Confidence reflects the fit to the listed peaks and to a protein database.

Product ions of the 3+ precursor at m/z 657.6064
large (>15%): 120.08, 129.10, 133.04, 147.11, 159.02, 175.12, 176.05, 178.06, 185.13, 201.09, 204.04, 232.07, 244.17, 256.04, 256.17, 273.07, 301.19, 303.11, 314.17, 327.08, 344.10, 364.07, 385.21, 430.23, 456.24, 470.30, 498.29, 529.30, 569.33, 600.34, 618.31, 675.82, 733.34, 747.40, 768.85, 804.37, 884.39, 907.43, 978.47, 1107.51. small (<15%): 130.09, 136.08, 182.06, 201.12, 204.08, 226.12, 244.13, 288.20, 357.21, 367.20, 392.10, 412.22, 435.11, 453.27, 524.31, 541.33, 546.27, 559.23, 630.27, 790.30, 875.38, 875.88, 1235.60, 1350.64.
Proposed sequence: [Carbamyl]-C[Carbamidomethyl]C[Carbamidomethyl]AADDKEAC[Carbamidomethyl]FAVEGPK (0.90)
Modifications: carbamylation on the N-terminus, carbamidomethylation on C1, carbamidomethylation on C2 and carbamidomethylation on C10; Elemental formula: C79H123N23O30S3; Theoretical neutral mass: 1969.7968 Da; Precursor mass error: +0.3 ppm; Matched intensity: 68%; Backbone bonds with an ion: 16 of 16; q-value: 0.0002; Source protein: Albumin (ALB, P02769); Location: 581-597; Observed mass: 1969.797 Da
Ion assignments:
- imm. F, 120.08
- y1-H2O, 129.10
- y1-NH3, 130.09
- imm. C(cam), 133.04
- y1, 147.11
- a1, 176.05
- EA internal, 201.09
- b1, 204.04
- C[Carbamidomethyl]A-CO internal, 204.08
- C[Carbamidomethyl]A internal, 232.07
- DK internal, 244.13
- y2, 244.17
- y3, 301.19
- C[Carbamidomethyl]AA internal, 303.11
- b2, 364.07
- y4-H2O, 412.22
- y4, 430.23
- b3, 435.11
- y5, 529.30
- y6, 600.34
- y11 2+, 618.31
- y12 2+, 675.82
- y13 2+, 733.34
- y7, 747.40
- y14 2+, 768.85
- y15 2+, 804.37
- y16-H2O 2+, 875.38
- y16-NH3 2+, 875.88
- y16 2+, 884.39
- y8, 907.43
- y9, 978.47
- y10, 1107.51
- y11, 1235.60
- y12, 1350.64

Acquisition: Species: Homo sapiens. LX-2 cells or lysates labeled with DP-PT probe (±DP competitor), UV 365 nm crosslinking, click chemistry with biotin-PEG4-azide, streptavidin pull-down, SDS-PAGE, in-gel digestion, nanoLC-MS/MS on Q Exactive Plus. Sample details: strain: LX-2; material: hepatic stellate cells (live-cell labeling); comparison: 20 µM DP-PT probe versus 20 µM DP-PT probe plus 100 µM DP. The proteins had been digested by trypsin. Fragmentation | HCD.